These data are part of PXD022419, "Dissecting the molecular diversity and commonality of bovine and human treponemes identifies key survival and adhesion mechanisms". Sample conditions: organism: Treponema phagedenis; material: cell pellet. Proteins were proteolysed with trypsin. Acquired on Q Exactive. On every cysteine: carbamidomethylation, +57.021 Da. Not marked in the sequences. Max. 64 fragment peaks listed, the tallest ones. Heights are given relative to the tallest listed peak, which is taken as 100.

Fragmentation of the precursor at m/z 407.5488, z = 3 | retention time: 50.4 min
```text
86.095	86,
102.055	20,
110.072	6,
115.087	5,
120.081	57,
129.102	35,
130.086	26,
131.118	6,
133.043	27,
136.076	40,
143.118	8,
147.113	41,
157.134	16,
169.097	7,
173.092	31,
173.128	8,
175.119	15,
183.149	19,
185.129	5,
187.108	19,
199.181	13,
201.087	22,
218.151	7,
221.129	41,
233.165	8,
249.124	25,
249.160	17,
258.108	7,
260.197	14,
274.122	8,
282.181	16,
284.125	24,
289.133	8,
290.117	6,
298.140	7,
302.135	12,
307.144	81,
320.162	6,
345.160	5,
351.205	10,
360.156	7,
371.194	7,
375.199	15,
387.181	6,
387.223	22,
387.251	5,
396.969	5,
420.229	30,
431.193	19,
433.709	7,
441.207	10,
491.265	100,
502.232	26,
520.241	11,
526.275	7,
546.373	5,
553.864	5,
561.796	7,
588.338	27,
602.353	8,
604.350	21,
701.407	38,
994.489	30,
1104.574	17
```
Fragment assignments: y1 (147.113), y2 (307.144), y3 (420.229), y4 (491.265), y5 (604.350), y6 (701.407), y6 2+ (351.205), b2 (201.087), b3 (302.135), b5 (520.241), y1-H2O (129.102), y1-NH3 (130.086), y2-H2O (289.133), y2-NH3 (290.117), b3-H2O (284.125), b4-H2O (431.193), b5-H2O (502.232), a2 (173.092), IA-CO internal (157.134), AP internal (169.097), IA internal (185.129), TF-CO internal (221.129), TF internal (249.124), LC internal (274.122), API internal (282.181), TFA internal (320.162), ALC internal (345.160), immonium L/I (86.095), immonium E (102.055), immonium F (120.081), immonium C(cam) (133.043)
Match: AETFAPIALCK
Conf.: almost certain, 99%
Modified residues: only the fixed ones; Molecular formula: C55H89N13O16S; Protein: Triosephosphate isomerase (tpiA, A0A0B7GU76); Location: 239-249